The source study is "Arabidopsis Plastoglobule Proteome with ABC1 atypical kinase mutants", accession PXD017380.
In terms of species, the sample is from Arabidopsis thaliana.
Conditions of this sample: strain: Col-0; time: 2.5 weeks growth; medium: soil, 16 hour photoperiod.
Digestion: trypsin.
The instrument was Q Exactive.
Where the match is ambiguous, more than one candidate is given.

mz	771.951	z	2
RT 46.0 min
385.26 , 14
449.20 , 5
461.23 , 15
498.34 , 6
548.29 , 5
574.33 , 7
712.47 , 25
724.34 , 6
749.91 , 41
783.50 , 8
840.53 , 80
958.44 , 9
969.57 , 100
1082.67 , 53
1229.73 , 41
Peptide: AIEFLEGALTIIPR, probability 0.99
Mods: none | Formula: C72H119N17O20 | Theoretical neutral mass: 1541.8817 Da | Matched intensity: 80% | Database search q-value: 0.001 | Observed mass: 1541.887 Da
Marked peaks: {"y_3": 385.26, "y_4": 498.34, "y_6": 712.47, "y_7": 783.50, "y_8": 840.53, "y_9": 969.57, "y_10": 1082.67, "y_11": 1229.73, "b_5": 574.33}